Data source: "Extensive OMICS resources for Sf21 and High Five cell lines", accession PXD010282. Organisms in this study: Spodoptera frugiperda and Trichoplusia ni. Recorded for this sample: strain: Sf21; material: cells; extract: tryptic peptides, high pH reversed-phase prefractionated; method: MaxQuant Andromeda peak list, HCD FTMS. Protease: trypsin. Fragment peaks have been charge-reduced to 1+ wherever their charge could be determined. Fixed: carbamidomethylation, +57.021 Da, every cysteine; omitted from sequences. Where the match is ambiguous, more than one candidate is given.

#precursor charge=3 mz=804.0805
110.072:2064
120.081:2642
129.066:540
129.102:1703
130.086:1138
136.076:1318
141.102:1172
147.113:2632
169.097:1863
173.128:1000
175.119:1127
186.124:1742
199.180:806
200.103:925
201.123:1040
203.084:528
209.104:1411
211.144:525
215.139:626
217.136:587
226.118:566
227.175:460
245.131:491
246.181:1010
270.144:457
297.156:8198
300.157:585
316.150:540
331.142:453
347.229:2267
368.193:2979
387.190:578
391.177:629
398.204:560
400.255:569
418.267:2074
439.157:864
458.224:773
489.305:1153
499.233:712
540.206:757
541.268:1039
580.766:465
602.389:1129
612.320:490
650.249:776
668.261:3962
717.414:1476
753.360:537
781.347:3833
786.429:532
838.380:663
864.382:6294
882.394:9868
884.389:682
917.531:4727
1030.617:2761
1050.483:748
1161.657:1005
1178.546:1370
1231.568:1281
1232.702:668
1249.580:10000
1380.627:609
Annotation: 147.113 [y1], 246.181 [y2], 347.229 [y3], 418.267 [y4], 489.305 [y5], 602.389 [y6], 717.414 [y7], 917.531 [y9], 1030.617 [y10], 1161.657 [y11], 1232.702 [y12], 209.104 [b2], 439.157 [b4], 540.206 [b5], 668.261 [b6], 781.347 [b7], 391.177 [b7^2], 882.394 [b8], 1050.483 [b10], 1178.546 [b11], 1249.580 [b12], 1380.627 [b13], 129.102 [y1-18], 130.086 [y1-17], 400.255 [y4-18], 201.123 [y4-17^2], 786.429 [y8-18], 650.249 [b6-18], 864.382 [b8-18], 580.766 [b11-18^2], 1231.568 [b12-18], 141.102 [int. PA-28], 169.097 [int. PA], 199.180 [int. LI-28], 200.103 [int. AQ], 203.084 [int. AM], 215.139 [int. LT], 217.136 [int. ML-28], 227.175 [int. LI], 245.131 [int. ML], 270.144 [int. TPA], 297.156 [int. PAQ], 300.157 [int. DLA], 316.150 [int. ISD], 331.142 [int. QAM], 368.193 [int. PAQA], 387.190 [int. SDLA], 398.204 [int. TPAQ], 458.224 [int. DTQL], 499.233 [int. PAQAM], 612.320 [int. PAQAML], 110.072 [H immonium]
Sequences that fit:
1) HADDTQLTPAQAMLISDLAATVK, probability 0.99
Monoisotopic mass: 2409.2210 Da
Precursor neutral mass: 2409.220 Da